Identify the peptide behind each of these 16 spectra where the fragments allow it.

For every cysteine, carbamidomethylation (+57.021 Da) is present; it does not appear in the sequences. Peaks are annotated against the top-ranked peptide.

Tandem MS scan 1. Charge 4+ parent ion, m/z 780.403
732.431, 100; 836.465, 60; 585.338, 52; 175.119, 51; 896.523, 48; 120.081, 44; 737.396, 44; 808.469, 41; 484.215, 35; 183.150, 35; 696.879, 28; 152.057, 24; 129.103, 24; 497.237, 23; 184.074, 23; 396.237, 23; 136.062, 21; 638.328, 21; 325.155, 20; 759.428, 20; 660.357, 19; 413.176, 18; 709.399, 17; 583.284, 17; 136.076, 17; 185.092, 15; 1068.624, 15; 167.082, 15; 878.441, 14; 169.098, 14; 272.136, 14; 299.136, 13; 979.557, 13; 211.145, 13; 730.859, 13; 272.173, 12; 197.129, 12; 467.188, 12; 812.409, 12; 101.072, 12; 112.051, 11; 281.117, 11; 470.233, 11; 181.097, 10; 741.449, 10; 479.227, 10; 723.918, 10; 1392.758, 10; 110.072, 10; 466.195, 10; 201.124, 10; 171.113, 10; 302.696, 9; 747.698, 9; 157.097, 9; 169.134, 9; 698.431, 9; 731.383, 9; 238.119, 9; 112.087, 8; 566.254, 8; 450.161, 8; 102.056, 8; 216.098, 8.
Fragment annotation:
y1 +R: 175.119
y5: 585.338
y8 +PTL: 896.523
b2 +RD: 272.136
b4 +PT: 470.233
b6 +PA: 638.328
b7 +V: 737.396
b8 +V: 836.465
y9-H3PO4: 979.557
y14-H3PO4: 1392.758
y14-H3PO4++: 696.879
a7: 709.399
a8: 808.469
int(PSN): 299.136
int(PSNN): 413.176
int(PSNNA): 484.215
int(PSNNAV): 583.284
R-NH3 immonium: 112.087
Match: RDPTPAVVPSNNAVPIPSGTAT(ph)PTLPVVDR 0.55; or RDPTPAVVPSNNAVPIPS(ph)GTATPTLPVVDR 0.20; or RDPTPAVVPSNNAVPIPSGT(ph)ATPTLPVVDR 0.10; or RDPTPAVVPS(ph)NNAVPIPSGTATPTLPVVDR 0.05
The site of the modification is ambiguous.

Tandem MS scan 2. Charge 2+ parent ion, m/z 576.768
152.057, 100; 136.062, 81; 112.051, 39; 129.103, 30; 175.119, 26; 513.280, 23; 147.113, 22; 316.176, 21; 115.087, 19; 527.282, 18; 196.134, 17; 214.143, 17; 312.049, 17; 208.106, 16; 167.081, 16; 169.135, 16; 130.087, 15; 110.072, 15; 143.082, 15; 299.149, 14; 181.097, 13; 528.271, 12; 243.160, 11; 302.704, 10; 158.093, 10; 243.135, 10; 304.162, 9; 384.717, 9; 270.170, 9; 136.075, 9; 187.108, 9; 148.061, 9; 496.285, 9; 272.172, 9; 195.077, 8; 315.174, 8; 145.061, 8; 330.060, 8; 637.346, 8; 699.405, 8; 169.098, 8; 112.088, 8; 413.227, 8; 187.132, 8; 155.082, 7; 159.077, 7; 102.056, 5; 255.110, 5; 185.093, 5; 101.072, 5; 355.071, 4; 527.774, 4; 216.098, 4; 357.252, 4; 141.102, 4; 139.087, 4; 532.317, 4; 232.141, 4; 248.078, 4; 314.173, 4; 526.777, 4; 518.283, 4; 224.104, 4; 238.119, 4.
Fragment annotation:
y1 +K: 147.113
y3 +PI: 357.252
y7: 699.405
b2 +AA: 143.082
y1-H2O: 129.103
y1-NH3: 130.087
y8-H3PO4++: 384.717
y9-H3PO4++: 413.227
a2: 115.087
parent-H3PO4++: 527.774
Match: AASGS(ph)PSASPIK 0.90
PTMs: phosphorylation on S5 | Cleavages seen: 4 of 11

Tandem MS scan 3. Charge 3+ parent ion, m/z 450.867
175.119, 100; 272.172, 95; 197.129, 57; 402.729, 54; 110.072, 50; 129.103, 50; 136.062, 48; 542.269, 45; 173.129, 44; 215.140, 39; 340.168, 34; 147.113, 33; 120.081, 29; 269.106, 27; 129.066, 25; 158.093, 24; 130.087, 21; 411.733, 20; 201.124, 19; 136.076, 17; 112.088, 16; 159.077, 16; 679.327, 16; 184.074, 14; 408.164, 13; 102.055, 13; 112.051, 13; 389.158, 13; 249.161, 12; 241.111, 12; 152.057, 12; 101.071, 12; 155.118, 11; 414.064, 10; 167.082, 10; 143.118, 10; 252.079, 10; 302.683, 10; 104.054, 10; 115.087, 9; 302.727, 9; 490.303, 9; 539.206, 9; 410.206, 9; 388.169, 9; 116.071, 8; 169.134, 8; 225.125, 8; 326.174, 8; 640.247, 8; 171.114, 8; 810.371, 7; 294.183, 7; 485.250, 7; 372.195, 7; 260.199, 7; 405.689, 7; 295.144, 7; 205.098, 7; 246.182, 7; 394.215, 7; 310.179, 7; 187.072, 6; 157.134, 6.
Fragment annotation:
y1 +R: 175.119
y2 +P: 272.172
y6: 640.247
y7++ +H: 389.158
y1-NH3: 158.093
y5-H3PO4: 485.250
y6-H3PO4: 542.269
y7-H3PO4: 679.327
y7-H3PO4++: 340.168
y8-H3PO4: 810.371
y8-H3PO4++: 405.689
b2-H2O: 225.125
b3-H2O: 326.174
a1: 102.055
a2: 215.140
M immonium: 104.054
H immonium: 110.072
R-NH3 immonium: 112.088
Match: EITVMHGSGS(ph)PR 0.65; or EITVMHGS(ph)GSPR 0.35
The site of the modification is ambiguous.

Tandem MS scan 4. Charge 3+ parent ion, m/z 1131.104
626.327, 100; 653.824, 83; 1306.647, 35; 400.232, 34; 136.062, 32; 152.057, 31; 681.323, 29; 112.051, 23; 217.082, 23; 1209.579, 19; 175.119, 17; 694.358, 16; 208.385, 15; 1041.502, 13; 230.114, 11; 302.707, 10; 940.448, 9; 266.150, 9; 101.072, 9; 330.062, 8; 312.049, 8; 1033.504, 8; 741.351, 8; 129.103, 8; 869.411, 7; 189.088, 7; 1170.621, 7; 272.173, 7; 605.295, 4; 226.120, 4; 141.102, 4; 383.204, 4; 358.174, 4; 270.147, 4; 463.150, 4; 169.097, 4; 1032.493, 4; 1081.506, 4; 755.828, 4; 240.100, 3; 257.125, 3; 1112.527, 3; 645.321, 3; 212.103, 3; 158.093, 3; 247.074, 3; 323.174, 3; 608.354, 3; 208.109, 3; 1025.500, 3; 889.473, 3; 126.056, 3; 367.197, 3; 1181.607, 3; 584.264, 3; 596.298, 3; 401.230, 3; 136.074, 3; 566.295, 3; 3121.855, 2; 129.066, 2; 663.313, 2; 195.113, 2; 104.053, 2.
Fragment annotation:
y1 +R: 175.119
y3 +PQ: 400.232
y5 +PE: 626.327
y6 +D: 741.351
y7 +Q: 869.411
y8 +A: 940.448
y9 +T: 1041.502
y10 +A: 1112.527
y11 +P: 1209.579
y11++: 605.295
y12 +P: 1306.647
y12++: 653.824
b2 +SE: 217.082
y1-NH3: 158.093
y3-NH3: 383.204
y11-H2O++: 596.298
a2: 189.088
int(PA-CO): 141.102
int(PA): 169.097
int(PP): 195.113
int(TQ-H2O): 212.103
int(QP): 226.120
int(TQ): 230.114
int(QQ): 257.125
int(PPA): 266.150
int(PAT): 270.147
int(QPP): 323.174
int(TQQ): 358.174
int(PPAT): 367.197
int(PPATAQ): 566.295
int(PATAQD): 584.264
Q immonium: 101.072
M immonium: 104.053
Match: SEM(ox)DFDS(ph)DEDDTTGSTQQPPATAQDPEPQR 0.25; or SEM(ox)DFDSDEDDTTGST(ph)QQPPATAQDPEPQR 0.20; or SEM(ox)DFDSDEDDTTGS(ph)TQQPPATAQDPEPQR 0.20; or SEM(ox)DFDSDEDDT(ph)TGSTQQPPATAQDPEPQR 0.10
The site of the modification is ambiguous.

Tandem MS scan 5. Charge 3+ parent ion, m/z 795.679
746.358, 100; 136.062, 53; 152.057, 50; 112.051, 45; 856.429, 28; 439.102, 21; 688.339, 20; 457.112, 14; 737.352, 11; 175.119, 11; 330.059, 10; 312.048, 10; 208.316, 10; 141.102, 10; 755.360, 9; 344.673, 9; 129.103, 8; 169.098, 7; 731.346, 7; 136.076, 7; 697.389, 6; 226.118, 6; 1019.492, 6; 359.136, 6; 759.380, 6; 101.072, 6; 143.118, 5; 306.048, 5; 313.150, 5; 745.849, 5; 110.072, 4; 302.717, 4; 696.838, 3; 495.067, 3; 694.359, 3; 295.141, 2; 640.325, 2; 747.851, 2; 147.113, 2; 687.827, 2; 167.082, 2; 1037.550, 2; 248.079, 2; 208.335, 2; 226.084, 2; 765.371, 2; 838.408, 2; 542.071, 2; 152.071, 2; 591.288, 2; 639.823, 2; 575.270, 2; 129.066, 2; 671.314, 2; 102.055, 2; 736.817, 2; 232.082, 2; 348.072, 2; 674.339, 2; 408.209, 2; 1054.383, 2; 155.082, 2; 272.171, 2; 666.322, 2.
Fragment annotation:
y1 +R: 175.119
y6: 591.288
y7 +P: 688.339
y7++: 344.673
y8 +A: 759.380
y9 +P: 856.429
y10 +Y: 1019.492
y13++ +PSQ: 666.322
b2 +AP: 169.098
b3 +G: 226.118
b4 +S: 313.150
y7-NH3: 671.314
y9-H2O: 838.408
b4-H2O: 295.141
a2: 141.102
Q immonium: 101.072
H immonium: 110.072
Y immonium: 136.076
Match: APGSS(ph)PDHGPAPSQYPAPGSQSGR 0.80; or APGSSPDHGPAPS(ph)QYPAPGSQSGR 0.10
The site of the modification is ambiguous.

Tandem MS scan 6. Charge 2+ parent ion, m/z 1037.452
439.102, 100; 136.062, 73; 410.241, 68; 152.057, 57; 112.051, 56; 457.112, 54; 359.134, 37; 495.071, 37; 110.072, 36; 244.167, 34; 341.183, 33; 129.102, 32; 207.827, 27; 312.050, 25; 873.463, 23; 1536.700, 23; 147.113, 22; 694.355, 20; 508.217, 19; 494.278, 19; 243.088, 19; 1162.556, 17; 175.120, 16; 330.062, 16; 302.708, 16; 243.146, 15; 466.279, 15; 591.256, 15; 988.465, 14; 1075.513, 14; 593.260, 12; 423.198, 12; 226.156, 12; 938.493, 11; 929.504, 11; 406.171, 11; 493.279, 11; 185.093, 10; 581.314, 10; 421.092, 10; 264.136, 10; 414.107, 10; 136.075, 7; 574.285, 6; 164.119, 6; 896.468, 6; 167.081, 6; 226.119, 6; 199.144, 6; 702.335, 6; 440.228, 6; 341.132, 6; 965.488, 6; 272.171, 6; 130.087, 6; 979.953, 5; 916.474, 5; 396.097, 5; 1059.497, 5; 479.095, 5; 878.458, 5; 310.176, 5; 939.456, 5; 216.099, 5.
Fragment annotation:
y1 +R: 175.120
y8: 873.463
y9 +D: 988.465
y10 +S: 1075.513
y11 +S: 1162.556
y14 +PNY: 1536.700
b2 +KN: 243.146
b2-NH3: 226.119
b4-H3PO4: 440.228
Y immonium: 136.075
Match: KNS(ph)QPNYSSDAANTVQNR 0.90
PTMs: phosphorylation on S3 | Cleavages seen: 7 of 17 | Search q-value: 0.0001

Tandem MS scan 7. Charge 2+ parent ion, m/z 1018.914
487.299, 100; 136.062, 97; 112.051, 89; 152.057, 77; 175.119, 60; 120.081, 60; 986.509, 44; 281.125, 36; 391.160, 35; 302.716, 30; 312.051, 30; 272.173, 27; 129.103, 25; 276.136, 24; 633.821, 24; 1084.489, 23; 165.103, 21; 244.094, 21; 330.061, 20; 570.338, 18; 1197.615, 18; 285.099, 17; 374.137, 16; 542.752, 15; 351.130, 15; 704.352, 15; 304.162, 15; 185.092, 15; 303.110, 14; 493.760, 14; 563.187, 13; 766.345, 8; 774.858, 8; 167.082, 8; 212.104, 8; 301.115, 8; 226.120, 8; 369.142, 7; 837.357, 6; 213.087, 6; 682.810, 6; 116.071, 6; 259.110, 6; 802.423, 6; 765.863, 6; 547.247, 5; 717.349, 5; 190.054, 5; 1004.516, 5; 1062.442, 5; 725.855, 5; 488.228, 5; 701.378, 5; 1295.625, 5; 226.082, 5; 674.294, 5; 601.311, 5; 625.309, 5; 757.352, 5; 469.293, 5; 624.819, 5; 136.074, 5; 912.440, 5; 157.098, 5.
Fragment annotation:
y1 +R: 175.119
y4 +PSK: 487.299
y9: 1084.489
y9++: 542.752
b2 +FQ: 276.136
b3 +D: 391.160
y4-H2O: 469.293
y5-H3PO4: 570.338
y6-H3PO4: 701.378
y7-H3PO4: 802.423
y9-H3PO4: 986.509
y9-H3PO4++: 493.760
y11-H3PO4: 1197.615
y12-H3PO4++: 682.810
y14-H3PO4++: 774.858
b2-NH3: 259.110
b3-NH3: 374.137
int(PSS(ph)PN): 563.187
F immonium: 120.081
Match: FQDPSS(ph)PNPSTMT(ph)PSKR 0.85; or FQDPS(ph)SPNPSTMT(ph)PSKR 0.10
The site of the modification is ambiguous.
PTMs: phosphorylation on S6 and phosphorylation on T13 | Cleavages seen: 5 of 16

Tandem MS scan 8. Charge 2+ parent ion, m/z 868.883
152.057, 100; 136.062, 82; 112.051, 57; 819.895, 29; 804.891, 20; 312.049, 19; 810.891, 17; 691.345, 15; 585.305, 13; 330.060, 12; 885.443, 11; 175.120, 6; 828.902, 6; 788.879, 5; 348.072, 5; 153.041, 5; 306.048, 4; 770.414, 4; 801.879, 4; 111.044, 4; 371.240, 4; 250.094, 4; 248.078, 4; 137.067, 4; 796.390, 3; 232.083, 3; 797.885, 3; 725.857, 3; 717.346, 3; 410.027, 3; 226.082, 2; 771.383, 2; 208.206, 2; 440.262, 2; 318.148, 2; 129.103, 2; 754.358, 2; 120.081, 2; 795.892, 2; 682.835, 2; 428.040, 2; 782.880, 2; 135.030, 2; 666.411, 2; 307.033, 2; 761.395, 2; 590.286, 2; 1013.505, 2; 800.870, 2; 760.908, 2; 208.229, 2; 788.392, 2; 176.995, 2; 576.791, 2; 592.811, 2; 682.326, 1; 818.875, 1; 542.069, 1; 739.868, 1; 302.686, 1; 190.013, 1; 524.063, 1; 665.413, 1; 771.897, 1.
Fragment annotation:
y1 +R: 175.120
y6: 590.286
y7 +T: 691.345
y8 +P: 788.392
y9 +P: 885.443
y10 +Q: 1013.505
y11++ +R: 585.305
y11-NH3++: 576.791
y13-NH3++: 682.835
y14-H3PO4++: 725.857
b7-H3PO4: 754.358
parent-H3PO4++: 819.895
Match: TSS(ph)PDRQPPTGPSSSR 0.80; or T(ph)SSPDRQPPTGPSSSR 0.10
The site of the modification is ambiguous.

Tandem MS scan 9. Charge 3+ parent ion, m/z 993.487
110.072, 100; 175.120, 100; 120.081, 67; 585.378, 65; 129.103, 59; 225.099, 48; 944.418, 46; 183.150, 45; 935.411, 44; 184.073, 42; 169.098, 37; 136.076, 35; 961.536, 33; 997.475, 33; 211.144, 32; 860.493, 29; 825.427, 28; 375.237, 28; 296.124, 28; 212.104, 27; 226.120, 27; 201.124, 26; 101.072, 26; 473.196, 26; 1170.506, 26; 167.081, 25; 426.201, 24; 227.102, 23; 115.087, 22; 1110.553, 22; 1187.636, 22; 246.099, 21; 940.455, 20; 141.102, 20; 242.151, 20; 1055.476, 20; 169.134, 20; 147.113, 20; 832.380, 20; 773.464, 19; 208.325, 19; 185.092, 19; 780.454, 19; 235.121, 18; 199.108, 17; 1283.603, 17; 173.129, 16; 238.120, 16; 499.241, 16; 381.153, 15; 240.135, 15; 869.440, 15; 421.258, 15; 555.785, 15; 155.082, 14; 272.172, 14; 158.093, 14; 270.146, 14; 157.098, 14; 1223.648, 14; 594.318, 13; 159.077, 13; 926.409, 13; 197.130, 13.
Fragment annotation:
y1 +R: 175.120
y3 +SL: 375.237
y5 +PL: 585.378
y7 +ST: 773.464
y8 +S: 860.493
y9 +T: 961.536
y11 +PE: 1187.636
y11++: 594.318
b2 +HP: 235.121
b9: 997.475
b9++: 499.241
b10 +L: 1110.553
b10++: 555.785
b11 +L: 1223.648
y1-NH3: 158.093
b8-H2O++: 426.201
Q immonium: 101.072
H immonium: 110.072
Y immonium: 136.076
Match: HPPSSYSLQLLLS(ph)SNSPETSSTPLSLR 0.35; or HPPSSYSLQLLLSSNS(ph)PETSSTPLSLR 0.30; or HPPSSYSLQLLLSS(ph)NSPETSSTPLSLR 0.20
The site of the modification is ambiguous.

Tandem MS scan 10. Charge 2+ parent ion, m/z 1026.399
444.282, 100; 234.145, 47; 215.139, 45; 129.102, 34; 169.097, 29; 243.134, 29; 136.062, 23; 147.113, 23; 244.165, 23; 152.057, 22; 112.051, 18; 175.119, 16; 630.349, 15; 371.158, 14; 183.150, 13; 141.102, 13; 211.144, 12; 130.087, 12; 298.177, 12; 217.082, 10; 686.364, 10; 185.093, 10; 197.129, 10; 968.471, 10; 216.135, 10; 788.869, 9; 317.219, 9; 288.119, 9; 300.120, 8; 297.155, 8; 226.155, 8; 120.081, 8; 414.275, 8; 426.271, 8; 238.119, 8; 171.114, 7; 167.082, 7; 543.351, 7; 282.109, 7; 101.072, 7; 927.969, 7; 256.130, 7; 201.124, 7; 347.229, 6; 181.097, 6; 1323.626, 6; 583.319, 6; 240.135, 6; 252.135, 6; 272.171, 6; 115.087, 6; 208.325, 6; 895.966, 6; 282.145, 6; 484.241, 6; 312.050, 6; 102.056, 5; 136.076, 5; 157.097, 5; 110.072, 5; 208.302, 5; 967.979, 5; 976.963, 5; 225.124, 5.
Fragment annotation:
y1 +K: 147.113
y2 +S: 234.145
y3 +L: 347.229
y4 +P: 444.282
y5 +V: 543.351
b2 +EI: 243.134
y1-H2O: 129.102
y1-NH3: 130.087
y2-H2O: 216.135
y4-H2O: 426.271
b2-H2O: 225.124
a1: 102.056
a2: 215.139
int(PLS): 298.177
Match: EIITDS(ph)DS(ph)DEDEVPLSK 0.30; or EIIT(ph)DSDS(ph)DEDEVPLSK 0.30; or EIIT(ph)DS(ph)DSDEDEVPLSK 0.30
The site of the modification is ambiguous.

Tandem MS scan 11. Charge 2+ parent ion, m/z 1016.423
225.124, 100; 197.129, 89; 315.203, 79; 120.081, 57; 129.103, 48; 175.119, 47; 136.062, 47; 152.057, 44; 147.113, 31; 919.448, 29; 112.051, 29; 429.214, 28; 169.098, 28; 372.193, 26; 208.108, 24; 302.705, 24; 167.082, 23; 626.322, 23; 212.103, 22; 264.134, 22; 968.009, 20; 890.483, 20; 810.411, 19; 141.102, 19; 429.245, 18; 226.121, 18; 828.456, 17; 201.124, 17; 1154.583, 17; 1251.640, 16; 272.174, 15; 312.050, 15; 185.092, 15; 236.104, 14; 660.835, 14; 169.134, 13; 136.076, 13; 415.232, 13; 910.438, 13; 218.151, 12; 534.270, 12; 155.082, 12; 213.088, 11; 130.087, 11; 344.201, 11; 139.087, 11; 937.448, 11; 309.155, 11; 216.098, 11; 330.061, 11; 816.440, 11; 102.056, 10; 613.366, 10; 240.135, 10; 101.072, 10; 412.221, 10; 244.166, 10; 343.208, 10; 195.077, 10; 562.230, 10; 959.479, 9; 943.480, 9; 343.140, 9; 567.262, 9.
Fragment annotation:
y1 +K: 147.113
y2 +A: 218.151
y3 +P: 315.203
y4 +N: 429.245
y6 +AL: 613.366
y9 +GSA: 828.456
y10 +D: 943.480
y12 +PN: 1154.583
y13 +P: 1251.640
y13++: 626.322
y1-H2O: 129.103
y1-NH3: 130.087
y2-NH3: 201.124
y4-NH3: 412.221
y14-H3PO4++: 660.835
b2-H3PO4: 225.124
b3-H3PO4: 372.193
b4-H3PO4: 429.214
int(GSA): 216.098
int(PPN): 309.155
F immonium: 120.081
Match: (ac)-S(ph)LFGSS(ph)PPNDGSAALNPAK 0.90; or (ac)-S(ph)LFGS(ph)SPPNDGSAALNPAK 0.05
The site of the modification is ambiguous.
PTMs: acetylation on the N-terminus, phosphorylation on S1 and phosphorylation on S6 | Cleavages seen: 9 of 18

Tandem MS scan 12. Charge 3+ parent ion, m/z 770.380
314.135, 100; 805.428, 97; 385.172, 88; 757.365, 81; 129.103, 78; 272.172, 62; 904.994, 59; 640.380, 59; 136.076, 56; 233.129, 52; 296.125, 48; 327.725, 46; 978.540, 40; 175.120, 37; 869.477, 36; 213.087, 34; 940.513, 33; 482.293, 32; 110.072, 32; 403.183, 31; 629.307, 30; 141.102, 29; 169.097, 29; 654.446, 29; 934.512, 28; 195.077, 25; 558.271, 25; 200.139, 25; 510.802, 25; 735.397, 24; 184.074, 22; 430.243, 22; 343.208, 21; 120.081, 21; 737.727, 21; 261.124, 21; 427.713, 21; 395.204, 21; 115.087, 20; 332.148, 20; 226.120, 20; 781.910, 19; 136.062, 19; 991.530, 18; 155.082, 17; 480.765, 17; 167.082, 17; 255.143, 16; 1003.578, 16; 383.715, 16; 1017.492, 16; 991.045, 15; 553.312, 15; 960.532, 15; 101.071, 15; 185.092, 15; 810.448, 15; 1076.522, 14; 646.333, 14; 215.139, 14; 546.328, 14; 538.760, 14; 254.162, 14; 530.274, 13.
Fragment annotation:
y1 +R: 175.120
y2 +P: 272.172
y5 +ILR: 654.446
y5++: 327.725
y8++ +PPD: 482.293
y9++ +G: 510.802
y10++ +A: 546.328
y14++: 735.397
b3 +(ac)-STT: 332.148
b4 +A: 403.183
y2-H2O: 254.162
y2-NH3: 255.143
y9-NH3: 1003.578
y16-H3PO4++: 805.428
y17-H3PO4++: 869.477
y18-H3PO4++: 904.994
y19-H3PO4++: 940.513
y20-H3PO4++: 991.045
b2-H2O: 213.087
b3-H2O: 314.135
b4-H2O: 385.172
parent-H3PO4+++: 737.727
int(GP): 155.082
int(AK): 200.139
int(AGP): 226.120
Y immonium: 136.076
Match: (ac)-STTAAKAS(ph)GSYAAGPPDILRPR 0.95
PTMs: acetylation on the N-terminus and phosphorylation on S8 | Cleavages seen: 9 of 21

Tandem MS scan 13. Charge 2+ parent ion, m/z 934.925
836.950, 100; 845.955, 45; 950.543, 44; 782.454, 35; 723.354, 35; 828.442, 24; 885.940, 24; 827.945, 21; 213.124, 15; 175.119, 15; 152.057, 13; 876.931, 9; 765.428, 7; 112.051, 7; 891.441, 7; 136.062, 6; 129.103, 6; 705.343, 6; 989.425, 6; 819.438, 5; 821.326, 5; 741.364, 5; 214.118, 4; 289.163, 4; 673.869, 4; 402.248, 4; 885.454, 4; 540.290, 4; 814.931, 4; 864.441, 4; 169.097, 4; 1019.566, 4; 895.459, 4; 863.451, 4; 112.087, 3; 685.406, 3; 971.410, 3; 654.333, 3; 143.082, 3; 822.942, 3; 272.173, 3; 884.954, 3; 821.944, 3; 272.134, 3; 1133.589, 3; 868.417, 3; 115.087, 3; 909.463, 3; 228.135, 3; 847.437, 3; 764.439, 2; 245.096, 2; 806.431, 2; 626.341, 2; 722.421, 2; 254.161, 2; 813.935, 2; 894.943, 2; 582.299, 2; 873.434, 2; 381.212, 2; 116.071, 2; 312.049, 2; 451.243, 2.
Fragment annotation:
y1 +R: 175.119
y2 +N: 289.163
y3 +L: 402.248
y6 +PSV: 685.406
y7 +P: 782.454
y9 +PA: 950.543
y2-NH3: 272.134
y7-H2O: 764.439
y7-NH3: 765.428
y10-H3PO4: 1019.566
y13-H3PO4++: 673.869
b6-H3PO4: 540.290
b7-H3PO4: 654.333
b8-H3PO4: 821.326
b10-H3PO4: 989.425
parent-H3PO4++: 885.940
int(PPSV): 381.212
R-NH3 immonium: 112.087
Match: GT(ph)VSGRNS(ph)PAPPSVLNR 0.50; or GTVS(ph)GRNS(ph)PAPPSVLNR 0.45
The site of the modification is ambiguous.

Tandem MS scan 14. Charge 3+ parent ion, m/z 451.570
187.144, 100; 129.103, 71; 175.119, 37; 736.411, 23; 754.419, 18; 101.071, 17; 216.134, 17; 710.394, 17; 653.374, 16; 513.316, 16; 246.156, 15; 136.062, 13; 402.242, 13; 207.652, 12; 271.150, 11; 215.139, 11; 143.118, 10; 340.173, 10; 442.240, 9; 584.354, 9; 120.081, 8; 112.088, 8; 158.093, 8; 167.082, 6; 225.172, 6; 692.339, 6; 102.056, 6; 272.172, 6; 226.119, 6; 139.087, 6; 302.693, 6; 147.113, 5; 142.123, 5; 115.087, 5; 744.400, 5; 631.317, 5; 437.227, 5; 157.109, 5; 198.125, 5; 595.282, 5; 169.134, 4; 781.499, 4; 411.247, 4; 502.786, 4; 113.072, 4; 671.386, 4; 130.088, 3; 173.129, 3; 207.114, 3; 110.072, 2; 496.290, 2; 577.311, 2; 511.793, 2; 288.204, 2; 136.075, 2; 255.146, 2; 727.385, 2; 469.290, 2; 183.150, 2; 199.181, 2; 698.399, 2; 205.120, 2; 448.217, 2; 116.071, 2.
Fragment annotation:
y1 +R: 175.119
y2 +L: 288.204
y4 +PQ: 513.316
y5 +A: 584.354
b2 +TL: 215.139
y1-H2O: 157.109
y1-NH3: 158.093
y4-NH3: 496.290
y6-H3PO4: 653.374
y7-H3PO4: 754.419
a2: 187.144
Q immonium: 101.071
R-NH3 immonium: 112.088
Match: TLASKTS(ph)APQLR 0.80; or TLASKT(ph)SAPQLR 0.15
The site of the modification is ambiguous.

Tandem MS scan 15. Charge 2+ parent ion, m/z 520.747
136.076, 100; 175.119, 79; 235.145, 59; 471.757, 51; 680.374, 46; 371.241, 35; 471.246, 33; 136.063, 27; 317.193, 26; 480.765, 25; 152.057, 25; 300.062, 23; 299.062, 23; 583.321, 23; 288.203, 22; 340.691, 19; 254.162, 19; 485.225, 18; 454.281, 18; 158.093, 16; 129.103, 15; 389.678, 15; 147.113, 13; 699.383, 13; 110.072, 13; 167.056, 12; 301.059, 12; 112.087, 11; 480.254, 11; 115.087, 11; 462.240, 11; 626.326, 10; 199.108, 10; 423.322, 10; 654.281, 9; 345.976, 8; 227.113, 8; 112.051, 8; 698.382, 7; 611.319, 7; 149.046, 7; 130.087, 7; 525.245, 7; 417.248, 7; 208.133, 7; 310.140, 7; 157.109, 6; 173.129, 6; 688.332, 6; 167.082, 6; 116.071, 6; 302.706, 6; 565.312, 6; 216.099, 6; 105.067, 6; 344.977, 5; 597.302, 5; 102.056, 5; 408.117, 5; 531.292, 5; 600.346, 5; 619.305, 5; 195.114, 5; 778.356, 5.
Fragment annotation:
y1 +R: 175.119
y3 +AA: 317.193
y5 +VD: 531.292
y1-H2O: 157.109
y1-NH3: 158.093
y7-H3PO4: 699.383
b2-NH3: 227.113
b6-H3PO4: 626.326
parent-H3PO4++: 471.757
R-NH3 immonium: 112.087
Match: SRS(ph)VVDAAR 0.95
PTMs: phosphorylation on S3 | Cleavages seen: 3 of 8

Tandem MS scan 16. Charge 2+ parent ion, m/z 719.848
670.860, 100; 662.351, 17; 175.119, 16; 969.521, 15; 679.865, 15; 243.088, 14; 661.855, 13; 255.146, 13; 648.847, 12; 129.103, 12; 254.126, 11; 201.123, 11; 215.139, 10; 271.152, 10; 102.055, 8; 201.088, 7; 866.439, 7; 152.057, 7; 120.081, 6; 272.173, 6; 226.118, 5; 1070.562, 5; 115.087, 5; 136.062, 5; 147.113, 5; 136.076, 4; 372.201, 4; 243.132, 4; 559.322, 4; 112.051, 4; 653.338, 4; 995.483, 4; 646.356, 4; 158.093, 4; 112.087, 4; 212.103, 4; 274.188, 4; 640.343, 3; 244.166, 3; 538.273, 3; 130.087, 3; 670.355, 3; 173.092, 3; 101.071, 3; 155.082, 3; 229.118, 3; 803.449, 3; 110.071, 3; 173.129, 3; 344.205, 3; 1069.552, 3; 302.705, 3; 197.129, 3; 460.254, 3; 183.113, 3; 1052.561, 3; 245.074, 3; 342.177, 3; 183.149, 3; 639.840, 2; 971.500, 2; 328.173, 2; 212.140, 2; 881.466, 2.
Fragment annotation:
y1 +R: 175.119
y2 +P: 272.173
y4 +TS: 460.254
y5 +V: 559.322
y7 +ML: 803.449
b2 +NR: 271.152
b3 +T: 372.201
y1-NH3: 158.093
y2-NH3: 255.146
y3-NH3: 342.177
y9-H3PO4: 969.521
y10-H3PO4: 1070.562
b2-NH3: 254.126
b5-H3PO4: 538.273
b8-H3PO4: 881.466
b10-H3PO4: 1069.552
a3: 344.205
parent-H3PO4++: 670.860
int(VT-CO): 173.129
int(VT-H2O): 183.113
int(VT): 201.123
R-NH3 immonium: 112.087
Match: NRTPS(ph)MLVTSPR 0.98
PTMs: phosphorylation on S5 | Cleavages seen: 7 of 11

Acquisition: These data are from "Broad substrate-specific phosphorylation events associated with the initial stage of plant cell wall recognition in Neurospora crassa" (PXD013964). The sample comes from Neurospora crassa. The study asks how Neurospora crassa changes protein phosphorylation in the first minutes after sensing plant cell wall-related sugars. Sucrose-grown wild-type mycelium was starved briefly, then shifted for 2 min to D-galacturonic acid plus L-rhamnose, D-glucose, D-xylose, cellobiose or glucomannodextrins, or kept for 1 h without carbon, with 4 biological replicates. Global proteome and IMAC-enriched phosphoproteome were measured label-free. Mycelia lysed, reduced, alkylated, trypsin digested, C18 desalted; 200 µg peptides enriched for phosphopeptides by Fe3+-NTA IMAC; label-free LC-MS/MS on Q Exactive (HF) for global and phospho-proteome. The proteins underwent trypsin digestion.